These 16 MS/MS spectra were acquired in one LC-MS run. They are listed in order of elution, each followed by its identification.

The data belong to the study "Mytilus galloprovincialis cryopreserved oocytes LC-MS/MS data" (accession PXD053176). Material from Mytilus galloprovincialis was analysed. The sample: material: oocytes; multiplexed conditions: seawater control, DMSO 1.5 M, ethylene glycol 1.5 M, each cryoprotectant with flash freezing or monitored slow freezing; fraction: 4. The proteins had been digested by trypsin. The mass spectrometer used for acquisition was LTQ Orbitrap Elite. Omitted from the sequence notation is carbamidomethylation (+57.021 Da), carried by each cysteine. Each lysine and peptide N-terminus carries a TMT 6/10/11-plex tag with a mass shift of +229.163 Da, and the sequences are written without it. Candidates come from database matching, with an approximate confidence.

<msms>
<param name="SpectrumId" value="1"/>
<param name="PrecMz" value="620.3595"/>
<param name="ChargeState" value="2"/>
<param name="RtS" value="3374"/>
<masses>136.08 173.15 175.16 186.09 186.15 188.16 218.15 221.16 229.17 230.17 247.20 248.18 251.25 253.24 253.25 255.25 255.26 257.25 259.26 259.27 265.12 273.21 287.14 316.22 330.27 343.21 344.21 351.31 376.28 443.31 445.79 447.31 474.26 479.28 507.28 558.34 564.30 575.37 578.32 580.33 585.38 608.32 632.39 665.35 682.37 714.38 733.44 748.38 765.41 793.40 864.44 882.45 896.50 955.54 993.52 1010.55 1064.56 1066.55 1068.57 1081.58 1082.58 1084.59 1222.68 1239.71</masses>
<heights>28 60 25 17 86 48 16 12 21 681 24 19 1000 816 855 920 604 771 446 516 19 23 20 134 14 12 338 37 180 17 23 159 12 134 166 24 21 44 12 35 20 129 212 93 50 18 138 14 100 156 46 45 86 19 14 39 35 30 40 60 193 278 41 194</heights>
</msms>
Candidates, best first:
  NYTGQAK, probability 99%
Marked peaks: imm(Y) 136.08, whole tag 230.17, internal-TGQ 287.14, a1+ 316.22, b1+ 344.21, y1+ 376.28, y2+ 447.31, a2+ 479.28, b2+ 507.28, y3-NH3+ 558.34, y3+ 575.37, a3+ 580.33, b3+ 608.32, y4+ 632.39, b4+ 665.35, y5+ 733.44, a5+ 765.41, b5+ 793.40, b6+ 864.44, y6+ 896.50, precursor+ 1239.71

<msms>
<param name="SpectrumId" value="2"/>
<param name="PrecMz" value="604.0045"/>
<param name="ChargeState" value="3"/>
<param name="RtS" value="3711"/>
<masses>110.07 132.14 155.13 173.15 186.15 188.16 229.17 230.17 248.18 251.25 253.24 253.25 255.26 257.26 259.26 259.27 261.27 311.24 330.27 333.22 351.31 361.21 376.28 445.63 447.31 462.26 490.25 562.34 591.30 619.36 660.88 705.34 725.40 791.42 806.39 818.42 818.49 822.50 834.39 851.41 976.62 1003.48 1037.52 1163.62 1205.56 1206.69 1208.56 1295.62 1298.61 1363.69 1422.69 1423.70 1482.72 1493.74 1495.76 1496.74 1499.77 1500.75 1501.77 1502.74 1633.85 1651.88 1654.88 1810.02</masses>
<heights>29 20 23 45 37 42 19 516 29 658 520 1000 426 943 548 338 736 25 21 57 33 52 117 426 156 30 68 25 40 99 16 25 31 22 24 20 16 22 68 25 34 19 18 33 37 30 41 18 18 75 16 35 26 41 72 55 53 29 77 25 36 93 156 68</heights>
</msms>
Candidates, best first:
  METNEKGDAK, probability 90%
Marked peaks: whole tag 230.17, a1+ 333.22, b1+ 361.21, y1+ 376.28, y2+ 447.31, a2+ 462.26, b2+ 490.25, y3+ 562.34, b3+ 591.30, y4+ 619.36, y8++ 660.88, b4+ 705.34, y9++ 725.40, a5+ 806.39, b5+ 834.39, y5+ 976.62, b8+ 1363.69

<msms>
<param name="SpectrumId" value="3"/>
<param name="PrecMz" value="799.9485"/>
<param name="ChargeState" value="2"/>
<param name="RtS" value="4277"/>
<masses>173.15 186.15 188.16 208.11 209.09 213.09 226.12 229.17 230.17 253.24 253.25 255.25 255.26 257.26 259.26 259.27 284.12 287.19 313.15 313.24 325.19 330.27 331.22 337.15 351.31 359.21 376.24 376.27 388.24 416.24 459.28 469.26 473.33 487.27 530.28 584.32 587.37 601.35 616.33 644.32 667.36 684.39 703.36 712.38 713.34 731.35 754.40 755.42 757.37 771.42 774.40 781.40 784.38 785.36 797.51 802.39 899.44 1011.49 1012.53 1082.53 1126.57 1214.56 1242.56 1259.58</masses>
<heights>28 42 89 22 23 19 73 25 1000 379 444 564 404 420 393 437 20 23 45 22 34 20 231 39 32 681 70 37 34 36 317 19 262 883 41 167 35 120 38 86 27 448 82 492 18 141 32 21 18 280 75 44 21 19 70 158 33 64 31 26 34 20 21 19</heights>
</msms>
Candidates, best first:
  GENNSAPLNPK, probability 90%
Marked peaks: whole tag 230.17, b1+ 287.19, y1+ 376.27, a2+ 388.24, b2+ 416.24, y2+ 473.33, b3+ 530.28, y3+ 587.37, a4+ 616.33, b4+ 644.32, a5+ 703.36, b5-H2O+ 713.34, b5+ 731.35, a6+ 774.40, b6-H2O+ 784.38, b6-NH3+ 785.36, y5+ 797.51, b6+ 802.39, b7+ 899.44, b8+ 1012.53, b9+ 1126.57

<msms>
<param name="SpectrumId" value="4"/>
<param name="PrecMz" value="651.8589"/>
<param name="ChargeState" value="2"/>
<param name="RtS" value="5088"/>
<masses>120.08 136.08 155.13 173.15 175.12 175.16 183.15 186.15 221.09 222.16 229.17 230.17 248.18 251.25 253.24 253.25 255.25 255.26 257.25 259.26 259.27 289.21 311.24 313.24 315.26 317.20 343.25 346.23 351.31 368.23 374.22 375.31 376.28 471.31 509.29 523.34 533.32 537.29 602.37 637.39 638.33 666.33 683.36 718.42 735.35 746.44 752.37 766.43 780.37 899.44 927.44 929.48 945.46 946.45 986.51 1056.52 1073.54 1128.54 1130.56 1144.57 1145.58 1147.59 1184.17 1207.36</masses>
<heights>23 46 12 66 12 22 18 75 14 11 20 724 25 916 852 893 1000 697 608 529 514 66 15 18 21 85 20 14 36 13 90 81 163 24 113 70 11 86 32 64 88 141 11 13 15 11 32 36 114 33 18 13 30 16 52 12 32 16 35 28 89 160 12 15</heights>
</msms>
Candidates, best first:
  SGYENFK, probability 90%
Marked peaks: imm(F) 120.08, imm(Y) 136.08, whole tag 230.17, a1+ 289.21, b1+ 317.20, a2+ 346.23, b2+ 374.22, y1+ 376.28, a3+ 509.29, y2+ 523.34, b3+ 537.29, y3+ 637.39, a4+ 638.33, b4+ 666.33, a5+ 752.37, y4+ 766.43, b5+ 780.37, a6+ 899.44, b6+ 927.44, y5+ 929.48, y6+ 986.51

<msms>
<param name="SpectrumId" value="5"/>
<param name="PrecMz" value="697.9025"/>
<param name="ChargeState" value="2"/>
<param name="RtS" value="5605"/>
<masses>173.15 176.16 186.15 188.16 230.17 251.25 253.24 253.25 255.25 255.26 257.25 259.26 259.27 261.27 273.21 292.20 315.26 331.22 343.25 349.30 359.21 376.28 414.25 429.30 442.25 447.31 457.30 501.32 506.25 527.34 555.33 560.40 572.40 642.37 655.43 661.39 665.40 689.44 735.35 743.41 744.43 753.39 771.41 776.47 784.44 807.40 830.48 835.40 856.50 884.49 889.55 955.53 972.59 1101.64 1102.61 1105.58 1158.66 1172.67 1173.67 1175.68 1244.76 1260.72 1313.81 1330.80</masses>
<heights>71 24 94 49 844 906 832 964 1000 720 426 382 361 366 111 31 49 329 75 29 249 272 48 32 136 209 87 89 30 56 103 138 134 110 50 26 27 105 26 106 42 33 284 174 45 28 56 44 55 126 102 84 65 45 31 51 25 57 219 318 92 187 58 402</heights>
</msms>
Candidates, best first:
  EM(+15.99)LSEIAK, probability 90%
Marked peaks: whole tag 230.17, a1+ 331.22, b1+ 359.21, y1+ 376.28, y2-H2O+ 429.30, b2-CH4SO+ 442.25, y2+ 447.31, b2+ 506.25, b3-CH4SO+ 555.33, y3+ 560.40, b4-CH4SO+ 642.37, y4+ 689.44, b5-CH4SO+ 771.41, y5+ 776.47, b5+ 835.40, b6-CH4SO+ 884.49, y6+ 889.55, b7-CH4SO+ 955.53, y7-CH4SO+ 972.59

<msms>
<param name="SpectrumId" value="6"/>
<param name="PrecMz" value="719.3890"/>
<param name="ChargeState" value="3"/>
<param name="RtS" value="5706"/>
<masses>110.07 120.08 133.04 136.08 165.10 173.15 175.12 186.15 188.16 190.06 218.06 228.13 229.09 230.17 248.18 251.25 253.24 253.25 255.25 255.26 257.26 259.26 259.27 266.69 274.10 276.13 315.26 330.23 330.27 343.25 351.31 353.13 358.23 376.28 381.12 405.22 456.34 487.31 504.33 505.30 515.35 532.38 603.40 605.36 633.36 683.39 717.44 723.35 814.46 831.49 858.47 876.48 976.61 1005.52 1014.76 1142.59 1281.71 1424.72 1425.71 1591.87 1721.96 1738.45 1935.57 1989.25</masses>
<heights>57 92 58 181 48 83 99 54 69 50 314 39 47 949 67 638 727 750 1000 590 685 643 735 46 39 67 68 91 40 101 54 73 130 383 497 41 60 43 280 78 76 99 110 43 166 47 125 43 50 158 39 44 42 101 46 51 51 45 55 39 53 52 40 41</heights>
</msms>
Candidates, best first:
  QFQVSGEVQYNDKR, probability 90%
Marked peaks: imm(F) 120.08, imm(Y) 136.08, y1+ 175.12, whole tag 230.17, y2++ 266.69, a1+ 330.23, b1+ 358.23, b2+ 505.30, y2-NH3+ 515.35, y2+ 532.38, a3+ 605.36, b3+ 633.36, b6-H2O+ 858.47, b6+ 876.48, b7+ 1005.52, y10+ 1424.72

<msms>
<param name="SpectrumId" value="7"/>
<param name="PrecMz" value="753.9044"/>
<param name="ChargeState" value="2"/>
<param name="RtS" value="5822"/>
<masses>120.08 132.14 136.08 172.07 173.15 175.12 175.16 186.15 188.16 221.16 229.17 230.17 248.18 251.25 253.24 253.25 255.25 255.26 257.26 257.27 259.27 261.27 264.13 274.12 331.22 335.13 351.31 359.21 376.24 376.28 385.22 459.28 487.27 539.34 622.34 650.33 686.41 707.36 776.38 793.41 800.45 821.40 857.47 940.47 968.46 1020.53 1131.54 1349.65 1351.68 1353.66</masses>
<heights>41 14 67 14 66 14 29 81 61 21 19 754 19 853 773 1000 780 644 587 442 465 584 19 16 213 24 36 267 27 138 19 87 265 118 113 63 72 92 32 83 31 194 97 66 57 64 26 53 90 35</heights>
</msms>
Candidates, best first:
  EQYGNFYK, probability 99%
Marked peaks: imm(F) 120.08, imm(Y) 136.08, whole tag 230.17, a1+ 331.22, internal-YGN 335.13, b1+ 359.21, y1+ 376.28, a2+ 459.28, b2+ 487.27, y2+ 539.34, a3+ 622.34, b3+ 650.33, y3+ 686.41, b4+ 707.36, a5+ 793.41, y4+ 800.45, b5+ 821.40, y5+ 857.47, a6+ 940.47, b6+ 968.46, y6+ 1020.53, b7+ 1131.54

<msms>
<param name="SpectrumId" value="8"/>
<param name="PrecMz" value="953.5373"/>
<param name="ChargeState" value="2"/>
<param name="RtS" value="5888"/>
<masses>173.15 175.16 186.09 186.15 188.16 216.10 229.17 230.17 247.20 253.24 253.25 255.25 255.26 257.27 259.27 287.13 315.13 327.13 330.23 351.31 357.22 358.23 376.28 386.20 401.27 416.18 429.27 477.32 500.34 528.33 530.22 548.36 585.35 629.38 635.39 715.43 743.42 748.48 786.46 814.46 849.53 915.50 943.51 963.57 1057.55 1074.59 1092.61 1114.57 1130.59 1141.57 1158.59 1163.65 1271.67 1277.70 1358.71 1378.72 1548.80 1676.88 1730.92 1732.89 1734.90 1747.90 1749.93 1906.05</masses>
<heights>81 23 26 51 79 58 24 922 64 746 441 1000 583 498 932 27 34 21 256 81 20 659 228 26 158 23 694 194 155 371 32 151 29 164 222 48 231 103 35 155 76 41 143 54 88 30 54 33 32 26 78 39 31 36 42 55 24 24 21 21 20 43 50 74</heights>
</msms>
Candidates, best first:
  QAVTNAENTLSATK, probability 99%
Marked peaks: internal-NA 186.09, internal-TN 216.10, whole tag 230.17, internal-TNA 287.13, internal-NAE 315.13, a1+ 330.23, b1+ 358.23, y1+ 376.28, internal-AVTN 386.20, a2+ 401.27, internal-TNAE 416.18, b2+ 429.27, y2+ 477.32, a3+ 500.34, b3+ 528.33, y3+ 548.36, b4+ 629.38, y4+ 635.39, a5+ 715.43, b5+ 743.42, y5+ 748.48, a6+ 786.46, b6+ 814.46, y6+ 849.53, a7+ 915.50, b7+ 943.51, y7+ 963.57, b8+ 1057.55, y8-H2O+ 1074.59, y8+ 1092.61, b9-NH3+ 1141.57, b9+ 1158.59, y9+ 1163.65, y10+ 1277.70, b11+ 1358.71, precursor+ 1906.05

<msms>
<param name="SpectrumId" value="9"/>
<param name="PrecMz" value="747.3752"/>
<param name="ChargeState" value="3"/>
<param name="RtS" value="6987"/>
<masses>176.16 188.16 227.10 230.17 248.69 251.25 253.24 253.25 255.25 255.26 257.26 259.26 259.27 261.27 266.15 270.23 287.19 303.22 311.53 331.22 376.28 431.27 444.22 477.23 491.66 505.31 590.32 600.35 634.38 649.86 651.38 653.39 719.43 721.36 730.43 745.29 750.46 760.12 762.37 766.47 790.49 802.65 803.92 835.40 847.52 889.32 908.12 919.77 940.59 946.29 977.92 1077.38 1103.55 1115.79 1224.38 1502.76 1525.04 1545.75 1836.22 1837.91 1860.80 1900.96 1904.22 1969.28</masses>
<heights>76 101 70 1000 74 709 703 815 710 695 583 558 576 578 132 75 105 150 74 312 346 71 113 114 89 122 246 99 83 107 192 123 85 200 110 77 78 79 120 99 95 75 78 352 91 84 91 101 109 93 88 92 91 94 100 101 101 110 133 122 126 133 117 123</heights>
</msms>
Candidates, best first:
  SCIMNPETNFSPAGEK, probability 90%
Marked peaks: whole tag 230.17, y1+ 376.28, b2+ 477.23, y2+ 505.31, b3+ 590.32, b4+ 721.36, y5+ 730.43, b5+ 835.40

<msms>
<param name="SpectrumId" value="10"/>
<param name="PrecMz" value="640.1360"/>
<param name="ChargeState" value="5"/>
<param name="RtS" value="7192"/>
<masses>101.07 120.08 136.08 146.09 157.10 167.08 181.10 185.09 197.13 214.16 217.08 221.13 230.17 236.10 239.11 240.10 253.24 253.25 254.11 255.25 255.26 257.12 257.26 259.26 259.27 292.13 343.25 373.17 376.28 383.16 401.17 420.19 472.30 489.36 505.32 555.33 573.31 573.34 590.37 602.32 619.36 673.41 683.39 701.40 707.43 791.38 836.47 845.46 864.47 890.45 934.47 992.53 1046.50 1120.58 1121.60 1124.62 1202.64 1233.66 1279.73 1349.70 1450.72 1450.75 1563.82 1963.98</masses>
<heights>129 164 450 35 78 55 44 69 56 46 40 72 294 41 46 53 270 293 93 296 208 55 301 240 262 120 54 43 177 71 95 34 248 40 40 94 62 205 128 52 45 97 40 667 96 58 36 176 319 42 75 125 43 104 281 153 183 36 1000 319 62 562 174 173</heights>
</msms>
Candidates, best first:
  LETQYQQLPSSEITFSNRPENEK, probability 99%
Marked peaks: imm(Q) 101.07, imm(F) 120.08, imm(Y) 136.08, internal-PS-CO 157.10, internal-PS-H2O 167.08, internal-PS 185.09, internal-SE 217.08, whole tag 230.17, internal-QQ 257.12, internal-QY 292.13, b1+ 343.25, y1+ 376.28, internal-PSSE 401.17, internal-QYQ 420.19, b2+ 472.30, y2+ 505.32, b3-H2O+ 555.33, b3+ 573.34, y3+ 619.36, a4+ 673.41, b4-H2O+ 683.39, b4+ 701.40, a5+ 836.47, y5+ 845.46, b5+ 864.47, y13++ 890.45, b6+ 992.53, b7+ 1120.58, y8+ 1202.64, b8+ 1233.66, y9+ 1349.70, y10+ 1450.75, y11+ 1563.82, y15+ 1963.98

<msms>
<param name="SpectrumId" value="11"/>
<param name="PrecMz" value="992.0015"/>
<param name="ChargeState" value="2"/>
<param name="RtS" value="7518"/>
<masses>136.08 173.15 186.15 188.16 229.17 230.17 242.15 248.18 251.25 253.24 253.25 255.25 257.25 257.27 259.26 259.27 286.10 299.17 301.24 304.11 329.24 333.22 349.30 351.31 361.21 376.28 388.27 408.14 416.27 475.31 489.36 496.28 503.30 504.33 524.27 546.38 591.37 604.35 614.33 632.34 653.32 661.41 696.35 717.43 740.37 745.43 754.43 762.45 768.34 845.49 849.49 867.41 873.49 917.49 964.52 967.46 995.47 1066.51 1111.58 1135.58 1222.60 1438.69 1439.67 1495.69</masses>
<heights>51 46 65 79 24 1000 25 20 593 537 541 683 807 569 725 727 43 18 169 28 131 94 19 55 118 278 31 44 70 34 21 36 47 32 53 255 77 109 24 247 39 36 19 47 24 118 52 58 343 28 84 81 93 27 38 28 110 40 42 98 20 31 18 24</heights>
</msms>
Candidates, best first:
  MYEDVQAYYSQK, probability 90%
Marked peaks: imm(Y) 136.08, whole tag 230.17, a1+ 333.22, b1+ 361.21, y1+ 376.28, a2+ 496.28, y2+ 504.33, b2+ 524.27, y3+ 591.37, b3+ 653.32, y4+ 754.43, b4+ 768.34, b5+ 867.41, y5+ 917.49, b6+ 995.47, b7+ 1066.51
Likely interfering peptide: VSSELQFDSTDGIK (2+), giving b2+ 416.27, y2+ 489.36, b3+ 503.30, y3+ 546.38, b4+ 632.34, y4+ 661.41, b5+ 745.43, y5+ 762.45, y6+ 849.49, b6+ 873.49, y7+ 964.52, y8+ 1111.58, b8+ 1135.58, b11+ 1438.69

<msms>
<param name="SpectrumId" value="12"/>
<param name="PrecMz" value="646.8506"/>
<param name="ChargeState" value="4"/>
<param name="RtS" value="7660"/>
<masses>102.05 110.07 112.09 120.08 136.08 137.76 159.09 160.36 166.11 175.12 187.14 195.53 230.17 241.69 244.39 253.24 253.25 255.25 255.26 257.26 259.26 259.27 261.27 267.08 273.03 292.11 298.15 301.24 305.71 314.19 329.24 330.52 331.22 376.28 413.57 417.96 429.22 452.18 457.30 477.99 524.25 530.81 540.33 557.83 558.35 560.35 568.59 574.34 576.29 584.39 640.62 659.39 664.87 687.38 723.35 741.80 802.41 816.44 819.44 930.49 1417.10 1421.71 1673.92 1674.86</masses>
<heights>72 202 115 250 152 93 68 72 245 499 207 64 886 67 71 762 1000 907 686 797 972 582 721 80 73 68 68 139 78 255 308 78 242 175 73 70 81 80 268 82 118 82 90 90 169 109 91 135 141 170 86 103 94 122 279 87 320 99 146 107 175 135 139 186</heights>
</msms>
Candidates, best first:
  VQTEDKNEIDTLFFDRR, probability 90%
Marked peaks: imm(E) 102.05, imm(R-NH3) 112.09, imm(F) 120.08, y2++ 166.11, y1+ 175.12, whole tag 230.17, a1+ 301.24, y2-NH3+ 314.19, b1+ 329.24, y2+ 331.22, y3-NH3+ 429.22, b2+ 457.30, b3-H2O+ 540.33, b3+ 558.35, y4-NH3+ 576.29, y5-NH3+ 723.35, b5+ 802.41

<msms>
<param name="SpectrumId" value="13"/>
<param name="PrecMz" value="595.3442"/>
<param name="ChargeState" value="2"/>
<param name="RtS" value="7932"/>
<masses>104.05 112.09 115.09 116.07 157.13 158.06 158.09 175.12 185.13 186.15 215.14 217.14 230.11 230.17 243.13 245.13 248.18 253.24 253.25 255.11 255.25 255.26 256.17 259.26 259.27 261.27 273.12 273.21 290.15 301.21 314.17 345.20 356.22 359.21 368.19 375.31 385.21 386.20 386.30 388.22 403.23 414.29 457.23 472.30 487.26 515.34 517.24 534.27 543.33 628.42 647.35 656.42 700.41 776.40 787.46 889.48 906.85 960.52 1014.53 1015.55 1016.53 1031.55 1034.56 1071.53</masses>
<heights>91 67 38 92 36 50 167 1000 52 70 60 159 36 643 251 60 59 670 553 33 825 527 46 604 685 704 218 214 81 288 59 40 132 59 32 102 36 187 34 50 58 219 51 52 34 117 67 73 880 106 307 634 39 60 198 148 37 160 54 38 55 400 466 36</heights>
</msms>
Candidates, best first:
  ALELMLDR, probability 99%
Marked peaks: imm(M) 104.05, imm(R-NH3) 112.09, y1-NH3+ 158.09, y1+ 175.12, whole tag 230.17, y2-NH3+ 273.12, a1+ 273.21, y2+ 290.15, b1+ 301.21, internal-LEL 356.22, y3-NH3+ 386.20, a2+ 386.30, y3+ 403.23, b2+ 414.29, internal-LELM 487.26, a3+ 515.34, y4-NH3+ 517.24, y4+ 534.27, b3+ 543.33, a4+ 628.42, y5+ 647.35, b4+ 656.42, y6+ 776.40, b5+ 787.46, y7+ 889.48

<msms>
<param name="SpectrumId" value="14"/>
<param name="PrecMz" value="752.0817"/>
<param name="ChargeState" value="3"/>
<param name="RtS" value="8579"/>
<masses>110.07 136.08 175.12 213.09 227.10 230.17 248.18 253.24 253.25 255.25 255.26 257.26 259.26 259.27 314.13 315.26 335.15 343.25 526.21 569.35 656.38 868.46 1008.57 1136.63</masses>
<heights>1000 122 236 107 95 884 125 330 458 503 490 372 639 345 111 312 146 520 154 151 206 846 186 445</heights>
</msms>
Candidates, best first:
  IPESPDHIQTEILLYTR, probability 90%
Marked peaks: imm(H) 110.07, imm(Y) 136.08, y1+ 175.12, internal-PD 213.09, internal-PE 227.10, whole tag 230.17, internal-PES 314.13, a1+ 315.26, b1+ 343.25, internal-PESPD 526.21, b3+ 569.35, b4+ 656.38, b6+ 868.46, y8+ 1008.57, y9+ 1136.63

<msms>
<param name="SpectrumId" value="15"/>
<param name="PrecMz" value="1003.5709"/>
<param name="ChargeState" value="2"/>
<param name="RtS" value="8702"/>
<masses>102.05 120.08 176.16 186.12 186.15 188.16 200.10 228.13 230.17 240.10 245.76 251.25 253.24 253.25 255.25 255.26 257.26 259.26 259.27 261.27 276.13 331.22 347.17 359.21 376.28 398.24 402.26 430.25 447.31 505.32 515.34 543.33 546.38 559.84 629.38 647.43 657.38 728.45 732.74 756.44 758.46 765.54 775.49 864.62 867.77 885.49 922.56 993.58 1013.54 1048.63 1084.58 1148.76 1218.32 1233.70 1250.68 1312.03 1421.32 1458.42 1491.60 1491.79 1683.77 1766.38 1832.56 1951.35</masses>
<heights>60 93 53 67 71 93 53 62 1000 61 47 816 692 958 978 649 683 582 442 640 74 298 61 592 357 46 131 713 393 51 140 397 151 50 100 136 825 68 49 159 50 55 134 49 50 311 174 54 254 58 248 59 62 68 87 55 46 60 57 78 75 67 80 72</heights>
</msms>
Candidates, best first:
  EAINVEQAFQTVAK, probability 99%
Marked peaks: imm(E) 102.05, imm(F) 120.08, whole tag 230.17, a1+ 331.22, internal-QAF 347.17, b1+ 359.21, y1+ 376.28, internal-AINV 398.24, a2+ 402.26, b2+ 430.25, y2+ 447.31, a3+ 515.34, b3+ 543.33, y3+ 546.38, a4+ 629.38, y4+ 647.43, b4+ 657.38, a5+ 728.45, b5+ 756.44, y5-NH3+ 758.46, y5+ 775.49, b6+ 885.49, y6+ 922.56, b7+ 1013.54, b8+ 1084.58, y9+ 1250.68

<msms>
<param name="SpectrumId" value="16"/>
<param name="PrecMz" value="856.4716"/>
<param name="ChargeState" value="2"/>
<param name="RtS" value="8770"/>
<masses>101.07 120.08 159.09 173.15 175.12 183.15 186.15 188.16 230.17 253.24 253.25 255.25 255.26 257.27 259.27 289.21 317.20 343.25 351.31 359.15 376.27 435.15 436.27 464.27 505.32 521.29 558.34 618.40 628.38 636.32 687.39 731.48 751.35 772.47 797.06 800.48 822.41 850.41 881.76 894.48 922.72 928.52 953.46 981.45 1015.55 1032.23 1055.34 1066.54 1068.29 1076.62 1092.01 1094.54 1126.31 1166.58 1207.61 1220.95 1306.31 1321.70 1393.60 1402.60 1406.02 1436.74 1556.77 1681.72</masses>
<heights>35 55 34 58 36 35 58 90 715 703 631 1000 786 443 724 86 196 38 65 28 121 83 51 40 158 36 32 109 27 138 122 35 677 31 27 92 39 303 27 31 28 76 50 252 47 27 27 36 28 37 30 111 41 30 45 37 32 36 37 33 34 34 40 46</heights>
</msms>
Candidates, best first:
  SFGDDVMLIEK, probability 99%
Marked peaks: imm(F) 120.08, whole tag 230.17, a1+ 289.21, b1+ 317.20, y1+ 376.27, internal-FGDD 435.15, a2+ 436.27, b2+ 464.27, y2+ 505.32, b3+ 521.29, y3+ 618.40, b4+ 636.32, y4+ 731.48, b5+ 751.35, a6+ 822.41, b6+ 850.41, a7+ 953.46, b7+ 981.45, a8+ 1066.54, y7+ 1076.62, b8+ 1094.54, b9+ 1207.61